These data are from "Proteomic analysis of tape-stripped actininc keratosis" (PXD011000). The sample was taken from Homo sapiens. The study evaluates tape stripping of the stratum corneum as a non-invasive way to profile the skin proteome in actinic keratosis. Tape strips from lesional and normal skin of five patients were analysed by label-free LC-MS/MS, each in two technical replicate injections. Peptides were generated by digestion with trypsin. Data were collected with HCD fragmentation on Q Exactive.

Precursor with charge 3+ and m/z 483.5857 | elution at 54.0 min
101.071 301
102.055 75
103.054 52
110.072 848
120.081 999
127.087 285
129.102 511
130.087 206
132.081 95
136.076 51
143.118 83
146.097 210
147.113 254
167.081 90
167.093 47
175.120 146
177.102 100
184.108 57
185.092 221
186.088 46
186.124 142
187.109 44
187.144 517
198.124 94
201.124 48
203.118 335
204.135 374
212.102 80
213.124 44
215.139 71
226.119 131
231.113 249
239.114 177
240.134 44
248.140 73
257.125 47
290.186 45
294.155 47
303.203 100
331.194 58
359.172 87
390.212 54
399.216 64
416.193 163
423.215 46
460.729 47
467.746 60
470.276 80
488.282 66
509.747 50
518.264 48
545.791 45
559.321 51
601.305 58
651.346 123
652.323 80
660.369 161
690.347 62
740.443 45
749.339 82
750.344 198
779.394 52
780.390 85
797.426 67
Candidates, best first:
#1 [+26.0157]-FGQGVHHTAGQVGK, 0.80
Assignments: 101.071 imm(Q) | 110.072 imm(H) | 120.081 imm(F) | 129.102 y1-H2O+ | 130.087 y1-NH3+ | 146.097 a1+ | 147.113 y1+ | 186.088 GQ internal | 186.124 y2-H2O+ | 187.109 y2-NH3+ | 203.118 a2+ | 204.135 y2+ | 231.113 b2+ | 239.114 HT internal | 257.125 AGQ internal | 294.155 GVH internal | 303.203 y3+ | 359.172 b3+ | 390.212 y8-H2O++ | 399.216 y8++ | 416.193 b4+ | 467.746 y9++ | 488.282 y5+ | 509.747 b10++ | 545.791 y11++ | 559.321 y6+ | 601.305 y12-NH3++ | 652.323 b6+ | 660.369 y7+ | 797.426 y8+